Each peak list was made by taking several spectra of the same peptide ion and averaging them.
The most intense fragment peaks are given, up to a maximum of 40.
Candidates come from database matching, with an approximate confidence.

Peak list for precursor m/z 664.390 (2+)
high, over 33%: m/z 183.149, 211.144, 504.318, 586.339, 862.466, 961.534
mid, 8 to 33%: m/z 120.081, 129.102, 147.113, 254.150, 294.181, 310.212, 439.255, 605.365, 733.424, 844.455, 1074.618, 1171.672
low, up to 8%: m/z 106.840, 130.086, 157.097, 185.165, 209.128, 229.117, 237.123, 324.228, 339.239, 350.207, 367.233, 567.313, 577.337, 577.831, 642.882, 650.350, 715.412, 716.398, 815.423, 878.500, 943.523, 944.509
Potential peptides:
#1 PIVEQTPLFKR (confidence 99%)
Modifications: none; Formula: C62H102N16O16; Calculated mass: 1326.7660 Da; Intensity explained: 33%; Bonds covered: 6 of 10; Protein match: Histidine--tRNA ligase (hisS, P60906); Residues: 44-54
Fragment annotation:
* 211.144 = b2+ +PI
* 310.212 = b3+ +V
* 439.255 = b4+ +E
* 567.313 = b5+ +Q
* 878.500 = b8+ +TPL
* 577.337 = b10++ +FK
* 650.350 = b6-H2O+
* 183.149 = a2+
* 120.081 = Imm-F
* 577.831 = b10++ M+1

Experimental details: Species sampled: Escherichia coli. Peptide fragmentation: HCD.